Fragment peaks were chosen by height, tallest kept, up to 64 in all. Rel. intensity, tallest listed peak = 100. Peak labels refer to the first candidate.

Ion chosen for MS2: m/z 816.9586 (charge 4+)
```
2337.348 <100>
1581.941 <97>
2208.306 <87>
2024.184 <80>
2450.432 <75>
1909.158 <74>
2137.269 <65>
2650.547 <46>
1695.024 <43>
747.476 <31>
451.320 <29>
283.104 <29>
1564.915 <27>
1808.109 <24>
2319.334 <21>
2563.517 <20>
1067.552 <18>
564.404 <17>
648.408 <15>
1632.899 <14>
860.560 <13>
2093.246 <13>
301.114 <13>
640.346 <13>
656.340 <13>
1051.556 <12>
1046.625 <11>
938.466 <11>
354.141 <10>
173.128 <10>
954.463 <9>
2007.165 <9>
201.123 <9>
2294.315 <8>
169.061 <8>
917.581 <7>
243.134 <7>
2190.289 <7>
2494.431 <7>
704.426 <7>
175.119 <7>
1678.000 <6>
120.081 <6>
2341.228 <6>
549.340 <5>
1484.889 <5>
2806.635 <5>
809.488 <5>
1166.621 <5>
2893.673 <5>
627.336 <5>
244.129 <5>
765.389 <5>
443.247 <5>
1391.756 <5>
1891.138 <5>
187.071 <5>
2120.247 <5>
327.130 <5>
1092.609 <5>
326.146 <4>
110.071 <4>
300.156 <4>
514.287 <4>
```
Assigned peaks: y1 +R (175.119), y10 (1484.889), y11 +P (1581.941), y12 +L (1695.024), y13 +I (1808.109), y14 +T (1909.158), y15 +D (2024.184), y16 +L (2137.269), y17 +A (2208.306), y18 +E (2337.348), y19 +L (2450.432), y20 +L (2563.517), y21 +S (2650.547), y23 +GV (2806.635), y24 +S (2893.673), b2 +EG (187.071), b3 +N (301.114), y11-NH3 (1564.915), y12-NH3 (1678.000), y14-H2O (1891.138), y15-NH3 (2007.165), y16-NH3 (2120.247), y17-H2O (2190.289), y18-H2O (2319.334), b2-H2O (169.061), b3-H2O (283.104), b4-H2O (354.141), int. SL-CO (173.128), int. SL (201.123), int. LE (243.134), int. SGV (244.129), int. ALD (300.156), int. SLLE (443.247)
What it could be:
* EGNASGVSLLEALDTILPPTRPTDK[TMTpro]PLR [very high]
Modifications: a TMTpro tag on K25
Formula: C137[13C]7H243N37[15N]2O46
Monoisotopic mass: 3263.8050 Da
Mass error: +0.1 ppm
Intensity explained: 75%
Precursor neutral mass: 3263.805 Da

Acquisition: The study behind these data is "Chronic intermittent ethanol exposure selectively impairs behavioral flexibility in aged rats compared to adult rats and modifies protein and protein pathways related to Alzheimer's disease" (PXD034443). Organism(s): Rattus norvegicus. Conditions of this sample: material: hippocampus; time: young adult (8 weeks old at start); tmt mix: ethanol gavage and water gavage rats; fraction: 8. Digestion enzyme: trypsin. Acquisition was done on Q Exactive HF.